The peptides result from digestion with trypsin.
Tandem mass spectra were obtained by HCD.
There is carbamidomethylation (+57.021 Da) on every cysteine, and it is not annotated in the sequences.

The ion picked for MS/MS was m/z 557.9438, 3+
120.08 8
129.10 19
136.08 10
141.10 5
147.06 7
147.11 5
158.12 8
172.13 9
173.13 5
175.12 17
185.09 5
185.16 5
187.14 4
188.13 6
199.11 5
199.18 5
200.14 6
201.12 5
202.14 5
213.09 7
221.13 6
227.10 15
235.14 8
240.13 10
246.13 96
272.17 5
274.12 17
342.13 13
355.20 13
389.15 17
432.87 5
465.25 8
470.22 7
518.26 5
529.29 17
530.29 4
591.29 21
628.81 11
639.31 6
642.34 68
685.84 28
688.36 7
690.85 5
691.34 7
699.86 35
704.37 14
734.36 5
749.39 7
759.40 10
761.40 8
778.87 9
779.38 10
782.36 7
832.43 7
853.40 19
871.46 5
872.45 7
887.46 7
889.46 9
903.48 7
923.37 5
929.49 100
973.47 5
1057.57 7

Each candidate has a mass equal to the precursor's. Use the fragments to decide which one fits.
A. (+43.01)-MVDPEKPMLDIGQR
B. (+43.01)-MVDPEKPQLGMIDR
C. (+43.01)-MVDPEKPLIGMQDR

B fits best. Matched b and y ions by option: 11 for A, 13 for B and 11 for C.

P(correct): 0.99
Peak annotations: {"175.12": "y1", "591.29": "y5", "704.37": "y6", "832.43": "y7", "929.49": "y8", "465.25": "y8^2+", "1057.57": "y9", "529.29": "y9^2+", "642.34": "y11^2+", "699.86": "y12^2+", "749.39": "y13^2+", "274.12": "b2", "389.15": "b3", "690.85": "y12-H2O^2+", "691.34": "y12-NH3^2+", "147.06": "a1", "246.13": "a2", "185.09": "internal-DP-CO", "199.11": "internal-PE-CO", "213.09": "internal-DP", "227.10": "internal-PE", "342.13": "internal-DPE", "355.20": "internal-PEK", "470.22": "internal-DPEK"}